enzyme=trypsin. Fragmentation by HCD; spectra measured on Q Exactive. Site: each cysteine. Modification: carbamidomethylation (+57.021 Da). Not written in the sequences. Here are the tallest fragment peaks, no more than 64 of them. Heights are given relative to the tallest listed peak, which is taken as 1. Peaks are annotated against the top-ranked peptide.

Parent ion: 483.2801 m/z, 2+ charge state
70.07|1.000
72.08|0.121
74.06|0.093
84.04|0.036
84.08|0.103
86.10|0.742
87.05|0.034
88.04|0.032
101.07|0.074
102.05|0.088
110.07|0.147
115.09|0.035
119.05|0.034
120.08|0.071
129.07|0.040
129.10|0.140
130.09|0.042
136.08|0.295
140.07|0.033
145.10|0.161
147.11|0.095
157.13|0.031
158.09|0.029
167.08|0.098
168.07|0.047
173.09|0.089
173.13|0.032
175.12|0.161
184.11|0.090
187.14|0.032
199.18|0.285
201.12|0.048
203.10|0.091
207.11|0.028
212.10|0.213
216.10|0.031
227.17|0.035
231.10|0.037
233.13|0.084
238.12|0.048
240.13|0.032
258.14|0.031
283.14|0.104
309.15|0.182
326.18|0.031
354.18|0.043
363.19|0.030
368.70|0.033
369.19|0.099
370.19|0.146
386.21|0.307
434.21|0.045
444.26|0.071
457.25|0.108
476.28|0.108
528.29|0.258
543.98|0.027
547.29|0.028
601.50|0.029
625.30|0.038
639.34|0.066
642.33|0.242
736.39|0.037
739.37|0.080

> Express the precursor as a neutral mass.
In daltons, 964.546, from (m/z − 1.00728) × 2.

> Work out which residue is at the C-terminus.
Arginine, symbol R.

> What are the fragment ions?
{"y1": 175.12, "y3": 386.21, "y4": 457.25, "y5": 528.29, "y6": 642.33, "y7": 739.37, "y7 2+": 370.19, "b2": 227.17, "y1-NH3": 158.09, "y3-NH3": 369.19, "y6-NH3": 625.30, "a2": 199.18, "int(PN-CO)": 184.11, "int(PN)": 212.10, "int(AAP)": 240.13, "int(PNA)": 283.14, "int(PNAA)": 354.18, "imm(P)": 70.07, "imm(L/I)": 86.10, "imm(N)": 87.05}

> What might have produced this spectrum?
{"LLPNAAPNR": 0.99}

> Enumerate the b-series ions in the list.
b2.

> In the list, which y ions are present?
y1, y3, y4, y5, y6 and y7.

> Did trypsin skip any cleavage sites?
There are none.

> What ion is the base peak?
What appears at m/z 70.07 is imm(P), namely the immonium ion of proline.